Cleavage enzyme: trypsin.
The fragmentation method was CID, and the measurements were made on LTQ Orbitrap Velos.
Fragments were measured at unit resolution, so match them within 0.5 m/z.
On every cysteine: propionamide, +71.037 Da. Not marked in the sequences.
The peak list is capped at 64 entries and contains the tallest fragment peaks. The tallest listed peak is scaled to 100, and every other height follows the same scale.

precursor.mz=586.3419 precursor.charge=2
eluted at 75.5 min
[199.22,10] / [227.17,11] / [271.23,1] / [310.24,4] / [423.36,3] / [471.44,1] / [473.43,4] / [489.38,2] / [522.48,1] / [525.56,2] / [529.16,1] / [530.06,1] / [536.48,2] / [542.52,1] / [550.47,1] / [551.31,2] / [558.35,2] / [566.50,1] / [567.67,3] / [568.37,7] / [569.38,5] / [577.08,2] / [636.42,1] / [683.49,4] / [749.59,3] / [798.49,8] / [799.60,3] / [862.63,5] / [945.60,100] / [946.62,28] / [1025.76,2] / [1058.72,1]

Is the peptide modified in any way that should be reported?
No reportable modification.

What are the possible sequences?
LIFDFLLYK - very high, 99%

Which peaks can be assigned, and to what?
199.22: a2 | 227.17: b2 | 310.24: y2 | 423.36: y3 | 473.43: y7^2+ | 489.38: b4 | 636.42: b5 | 683.49: y5 | 749.59: b6 | 798.49: y6 | 799.60: y6 13C | 862.63: b7 | 945.60: y7 | 946.62: y7 13C | 1025.76: b8

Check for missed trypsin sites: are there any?
The peptide contains none.

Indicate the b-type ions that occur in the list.
b2, b4, b5, b6, b7 and b8.

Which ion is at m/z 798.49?
The ion y6 gives the peak at m/z 798.49; it corresponds to the last 6 residues (DFLLYK), charge 1+.

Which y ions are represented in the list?
y2, y3, y5, y6 and y7.